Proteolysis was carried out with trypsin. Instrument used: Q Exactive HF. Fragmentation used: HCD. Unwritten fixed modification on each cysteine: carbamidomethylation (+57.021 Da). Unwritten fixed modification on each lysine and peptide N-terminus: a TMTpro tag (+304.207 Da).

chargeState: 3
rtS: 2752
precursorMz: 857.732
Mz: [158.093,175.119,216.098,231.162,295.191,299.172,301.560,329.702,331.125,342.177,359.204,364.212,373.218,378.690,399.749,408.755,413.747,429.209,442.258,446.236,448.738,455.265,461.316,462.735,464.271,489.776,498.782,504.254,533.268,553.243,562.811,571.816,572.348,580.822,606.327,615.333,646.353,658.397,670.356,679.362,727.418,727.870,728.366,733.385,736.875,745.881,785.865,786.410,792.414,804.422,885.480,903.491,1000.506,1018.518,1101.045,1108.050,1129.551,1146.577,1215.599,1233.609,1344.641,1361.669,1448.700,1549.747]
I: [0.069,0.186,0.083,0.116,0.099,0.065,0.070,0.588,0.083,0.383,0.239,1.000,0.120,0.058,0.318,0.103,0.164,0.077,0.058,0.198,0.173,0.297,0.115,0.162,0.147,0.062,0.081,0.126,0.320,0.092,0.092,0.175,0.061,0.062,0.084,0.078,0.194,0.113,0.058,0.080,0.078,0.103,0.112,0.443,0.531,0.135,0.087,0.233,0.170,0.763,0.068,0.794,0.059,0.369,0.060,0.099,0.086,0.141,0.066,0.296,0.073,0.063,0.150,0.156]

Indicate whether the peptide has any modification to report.
Yes, namely phosphorylation on S3 and phosphorylation on S4.

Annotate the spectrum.
175.12,y1 +R
359.20,y3 +PS
446.24,y4 +S
533.27,y5 +S
646.35,y6 +L
733.39,y7 +S
804.42,y8 +A
903.49,y9 +V
1018.52,y10 +D
1146.58,y11 +Q
1233.61,y12 +S
1361.67,y13 +Q
1448.70,y14 +S
1549.75,y15 +T
461.32,b1 +R
231.16,b1++
295.19,b2++ +Q
378.69,b3++ +S[Phospho]
158.09,y1-NH3
342.18,y3-NH3
429.21,y4-NH3
786.41,y8-H2O
885.48,y9-H2O
1000.51,y10-H2O
1129.55,y11-NH3
1215.60,y12-H2O
1344.64,y13-NH3
572.35,b2-NH3
658.40,b3-H3PO4
329.70,b3-H3PO4++
462.74,b5-H3PO4++
553.24,b6-H2O++
785.87,b11-H3PO4++
216.10,internal-SQ
331.13,internal-SQD

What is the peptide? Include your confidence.
RQS[Phospho]S[Phospho]VTSQSQDVASLSSPSR
Confidence: highly likely

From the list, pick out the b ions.
b1, b2 and b3.

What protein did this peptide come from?
Calcium-transporting ATPase (Atp2b2, S4R1C4), residues 1114 to 1133.